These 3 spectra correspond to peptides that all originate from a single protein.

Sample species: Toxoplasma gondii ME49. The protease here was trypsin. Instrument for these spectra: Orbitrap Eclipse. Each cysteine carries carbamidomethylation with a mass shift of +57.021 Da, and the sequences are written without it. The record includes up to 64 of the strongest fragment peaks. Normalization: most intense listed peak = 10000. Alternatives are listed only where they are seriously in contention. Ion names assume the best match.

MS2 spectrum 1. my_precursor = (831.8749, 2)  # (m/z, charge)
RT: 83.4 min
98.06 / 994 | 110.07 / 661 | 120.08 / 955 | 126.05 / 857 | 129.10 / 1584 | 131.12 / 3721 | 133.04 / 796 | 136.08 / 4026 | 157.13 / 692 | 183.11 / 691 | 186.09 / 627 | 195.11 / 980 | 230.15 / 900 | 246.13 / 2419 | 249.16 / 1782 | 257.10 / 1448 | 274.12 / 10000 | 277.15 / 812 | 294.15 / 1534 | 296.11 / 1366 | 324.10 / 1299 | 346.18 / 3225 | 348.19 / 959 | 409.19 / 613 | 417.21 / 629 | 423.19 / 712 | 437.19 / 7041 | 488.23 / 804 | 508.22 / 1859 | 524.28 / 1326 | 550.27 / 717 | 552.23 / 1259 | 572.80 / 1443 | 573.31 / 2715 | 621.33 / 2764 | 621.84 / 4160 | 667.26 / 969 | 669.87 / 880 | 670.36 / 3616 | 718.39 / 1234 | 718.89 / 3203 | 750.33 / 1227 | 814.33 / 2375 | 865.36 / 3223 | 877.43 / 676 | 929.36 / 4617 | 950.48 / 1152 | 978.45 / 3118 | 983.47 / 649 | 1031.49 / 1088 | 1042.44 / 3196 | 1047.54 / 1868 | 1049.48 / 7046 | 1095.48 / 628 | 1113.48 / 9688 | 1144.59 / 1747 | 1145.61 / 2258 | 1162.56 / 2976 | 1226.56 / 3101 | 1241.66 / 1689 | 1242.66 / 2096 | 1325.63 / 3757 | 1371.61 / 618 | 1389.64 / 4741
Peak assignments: y2+ (294.15), y3+ (423.19), y4+ (552.23), y5+ (667.26), y6+ (814.33), y7+ (929.36), y8+ (1042.44), y9+ (1113.48), y10+ (1226.56), y11+ (1389.64), b2+ (274.12), b3+ (437.19), b4+ (550.27), y1-H2O+ (129.10), y2-CH4SO+ (230.15), y4-CH4SO+ (488.23), y6-CH4SO+ (750.33), y7-CH4SO+ (865.36), y8-CH4SO+ (978.45), y9-CH4SO+ (1049.48), y9-H2O+ (1095.48), y10-CH4SO+ (1162.56), y11-CH4SO+ (1325.63), y11-H2O+ (1371.61), a2+ (246.13), a3+ (409.19), internal-YI-CO (249.16), internal-YI (277.15), internal-CY-CO (296.11), internal-CY (324.10), internal-YIA (348.19), internal-CYIA (508.22), imm(F) (120.08), imm(C(cam)) (133.04), imm(Y) (136.08)
Best candidate: LCYIALDFDEEM(+15.99)K [0.99]

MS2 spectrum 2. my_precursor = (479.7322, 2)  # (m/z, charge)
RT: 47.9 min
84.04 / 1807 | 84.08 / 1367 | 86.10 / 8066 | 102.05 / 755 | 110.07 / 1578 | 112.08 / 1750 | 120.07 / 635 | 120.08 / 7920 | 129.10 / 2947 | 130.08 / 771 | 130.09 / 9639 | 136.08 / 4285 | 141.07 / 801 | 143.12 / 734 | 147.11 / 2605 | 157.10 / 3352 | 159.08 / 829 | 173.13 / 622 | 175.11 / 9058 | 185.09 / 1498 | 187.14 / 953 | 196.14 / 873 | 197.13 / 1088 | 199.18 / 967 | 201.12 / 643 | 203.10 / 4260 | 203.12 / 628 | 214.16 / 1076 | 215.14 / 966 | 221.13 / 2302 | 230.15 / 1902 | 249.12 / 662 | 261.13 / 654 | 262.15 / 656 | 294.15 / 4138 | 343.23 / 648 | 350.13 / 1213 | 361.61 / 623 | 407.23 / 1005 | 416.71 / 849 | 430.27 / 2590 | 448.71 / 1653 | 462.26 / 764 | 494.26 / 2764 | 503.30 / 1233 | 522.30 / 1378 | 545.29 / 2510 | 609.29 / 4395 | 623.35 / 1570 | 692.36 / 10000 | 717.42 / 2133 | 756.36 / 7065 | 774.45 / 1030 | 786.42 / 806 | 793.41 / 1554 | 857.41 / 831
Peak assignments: y1+ (147.11), y2+ (294.15), y3+ (407.23), y4+ (494.26), y5+ (609.29), y6+ (756.36), y7+ (857.41), b2+ (203.10), y1-H2O+ (129.10), y1-NH3+ (130.09), y2-CH4SO+ (230.15), y3-CH4SO+ (343.23), y4-CH4SO+ (430.27), y5-CH4SO+ (545.29), y6-CH4SO+ (692.36), y7-CH4SO+ (793.41), b2-H2O+ (185.09), a2+ (175.11), internal-SI-CO (173.13), internal-SI (201.12), internal-TF-CO (221.13), internal-TF (249.12), internal-IM(+15.99) (261.13), internal-FDS (350.13), imm(K-NH3) (84.08), imm(L/I) (86.10), imm(F) (120.08)
Best candidate: TTFDSIM(+15.99)K [0.99]

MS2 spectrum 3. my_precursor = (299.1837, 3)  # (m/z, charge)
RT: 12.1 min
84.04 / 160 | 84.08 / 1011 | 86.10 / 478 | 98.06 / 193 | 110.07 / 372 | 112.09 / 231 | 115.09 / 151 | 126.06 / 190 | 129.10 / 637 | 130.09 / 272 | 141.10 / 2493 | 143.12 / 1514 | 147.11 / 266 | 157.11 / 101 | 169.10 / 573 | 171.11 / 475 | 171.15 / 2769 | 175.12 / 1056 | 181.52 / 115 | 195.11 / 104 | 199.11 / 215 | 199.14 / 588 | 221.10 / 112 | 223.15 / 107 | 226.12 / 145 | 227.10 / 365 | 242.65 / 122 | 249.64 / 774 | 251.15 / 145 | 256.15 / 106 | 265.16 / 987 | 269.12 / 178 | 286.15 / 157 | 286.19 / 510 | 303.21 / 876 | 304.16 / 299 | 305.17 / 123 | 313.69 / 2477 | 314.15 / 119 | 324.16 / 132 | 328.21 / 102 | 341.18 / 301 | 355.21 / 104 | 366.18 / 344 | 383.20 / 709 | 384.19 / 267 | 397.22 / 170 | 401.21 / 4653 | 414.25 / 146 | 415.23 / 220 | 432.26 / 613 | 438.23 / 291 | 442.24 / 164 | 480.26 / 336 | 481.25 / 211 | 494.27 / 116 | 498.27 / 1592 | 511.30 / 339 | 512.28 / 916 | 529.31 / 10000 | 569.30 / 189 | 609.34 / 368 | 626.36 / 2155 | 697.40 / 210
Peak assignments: y1+ (147.11), y2+ (303.21), y3+ (432.26), y4+ (529.31), y4++ (265.16), y5+ (626.36), y5++ (313.69), y6+ (697.40), b2+ (199.14), y1-H2O+ (129.10), y1-NH3+ (130.09), y2-NH3+ (286.19), y3-H2O+ (414.25), y3-NH3+ (415.23), y4-H2O+ (511.30), y4-NH3+ (512.28), y4-H2O++ (256.15), y5-NH3+ (609.34), y5-NH3++ (305.17), a2+ (171.15), internal-AP-CO (141.10), internal-VA-CO (143.12), internal-AP (169.10), internal-VA (171.11), internal-PP (195.11), internal-PE-CO (199.11), internal-PE (227.10), internal-ER (286.15), internal-PPE (324.16), internal-PER (383.20), internal-PPER (480.26), imm(E-H2O) (84.04), imm(K-NH3) (84.08), imm(R-NH3) (112.09)
Best candidate: VVAPPERK [0.99]

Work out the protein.
Actin (ACT1, P53476).

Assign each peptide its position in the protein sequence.
LCYIALDFDEEMK (217-229), TTFDSIMK (278-285), VVAPPERK (330-337).

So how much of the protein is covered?
29/376 residues (8%).